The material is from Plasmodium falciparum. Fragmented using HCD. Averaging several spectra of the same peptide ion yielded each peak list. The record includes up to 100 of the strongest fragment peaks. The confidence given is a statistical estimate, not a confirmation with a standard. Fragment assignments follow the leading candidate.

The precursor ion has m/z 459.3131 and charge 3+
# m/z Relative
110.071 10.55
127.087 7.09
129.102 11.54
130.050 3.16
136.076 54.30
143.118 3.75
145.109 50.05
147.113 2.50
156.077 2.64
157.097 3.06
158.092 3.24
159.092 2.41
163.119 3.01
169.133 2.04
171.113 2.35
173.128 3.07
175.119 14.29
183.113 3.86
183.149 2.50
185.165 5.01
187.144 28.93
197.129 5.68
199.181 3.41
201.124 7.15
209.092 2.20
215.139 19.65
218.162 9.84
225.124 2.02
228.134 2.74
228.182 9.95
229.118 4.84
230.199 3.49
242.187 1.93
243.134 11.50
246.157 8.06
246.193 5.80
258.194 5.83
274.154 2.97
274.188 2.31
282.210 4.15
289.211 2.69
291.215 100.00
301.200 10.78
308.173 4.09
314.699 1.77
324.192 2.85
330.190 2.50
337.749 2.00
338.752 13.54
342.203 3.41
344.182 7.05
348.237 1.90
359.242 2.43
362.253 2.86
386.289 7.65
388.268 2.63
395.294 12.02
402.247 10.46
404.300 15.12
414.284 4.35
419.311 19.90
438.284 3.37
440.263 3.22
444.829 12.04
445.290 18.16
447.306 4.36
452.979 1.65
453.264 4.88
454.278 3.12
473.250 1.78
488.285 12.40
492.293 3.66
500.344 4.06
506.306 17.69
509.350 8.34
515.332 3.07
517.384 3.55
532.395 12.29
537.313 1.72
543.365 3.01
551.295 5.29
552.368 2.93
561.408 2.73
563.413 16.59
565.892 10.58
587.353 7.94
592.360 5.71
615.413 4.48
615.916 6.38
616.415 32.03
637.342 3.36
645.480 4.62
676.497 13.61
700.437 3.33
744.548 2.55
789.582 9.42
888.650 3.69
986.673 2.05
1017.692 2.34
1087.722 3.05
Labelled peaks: y1+ +K(itraq4) = 291.215, y2+ +K(itraq4) = 563.413, y2++ = 282.210, y3+ +L = 676.497, y3++ = 338.752, y4+ +L = 789.582, y4++ = 395.294, y5+ +V = 888.650, y5++ = 444.829, y6+ +E = 1017.692, y6++ = 509.350, y7++ +L = 565.892, b1+ +(itraq4)-T = 246.157, b2+ +L = 359.242, b3+ +E = 488.285, b4+ +V = 587.353, b5+ +L = 700.437, b7++ +LK(itraq4) = 543.365, y1-NH3+ = 274.188, y6-H2O++ = 500.344, a1+ = 218.162, internal-LEV-H2O = 324.192, internal-LEV = 342.203, tag ion = 145.109
Suggested sequence: (itraq4)-TLEVLLK(itraq4)K(itraq4) (prob. 99%)
Modifications: an iTRAQ 4-plex tag on the N-terminus, an iTRAQ 4-plex tag on K7 and an iTRAQ 4-plex tag on K8
Protein match: Surface protein P113 (P113, Q8ILP3)
Order not fixed by the main ion series: none